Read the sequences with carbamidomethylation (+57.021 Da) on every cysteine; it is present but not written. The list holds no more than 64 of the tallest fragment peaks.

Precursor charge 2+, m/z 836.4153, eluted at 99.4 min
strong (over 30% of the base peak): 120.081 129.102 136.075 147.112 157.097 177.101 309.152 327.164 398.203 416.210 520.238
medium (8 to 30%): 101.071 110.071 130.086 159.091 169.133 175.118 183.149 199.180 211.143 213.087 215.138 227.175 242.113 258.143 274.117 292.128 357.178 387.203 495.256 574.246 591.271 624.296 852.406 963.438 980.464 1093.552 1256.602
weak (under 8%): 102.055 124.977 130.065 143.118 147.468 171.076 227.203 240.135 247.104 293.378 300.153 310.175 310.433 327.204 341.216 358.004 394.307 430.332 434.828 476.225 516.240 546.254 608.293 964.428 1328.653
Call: [Carbamyl]-ITSAYLQDIENAYK
Chance of being right: 99%
Not ruled out: none
Mods: carbamylation on the N-terminus | Elemental formula: C74H114N18O26 | Mass error: +0.5 ppm | Bonds covered: 10 of 13 | Protein: NADH dehydrogenase [ubiquinone] 1 alpha subcomplex subunit 10, mitochondrial (NDUFA10, O95299) | Position in protein: 229-242 | Taxon: Homo sapiens | Measured neutral mass: 1670.816 Da
What each peak is:
129.10  a1
398.20  b4-H2O
520.24  int YLQD
136.08  imm Y
157.10  b1
147.11  y1
327.16  b3-H2O
416.21  b4
852.41  y7
980.46  y8
1256.60  y10
258.14  b2
963.44  y8-NH3
1093.55  y9
101.07  imm Q
130.09  y1-NH3
357.18  int LQD
495.26  y4
624.30  y5
240.14  b2-H2O
310.18  y2
102.06  imm E

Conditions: The material is from Homo sapiens. Recorded for this sample: material: liver tissue; method: LC-MS/MS, Q Exactive HF. Proteins were subjected to digestion with trypsin. The technique used to fragment the peptides was HCD.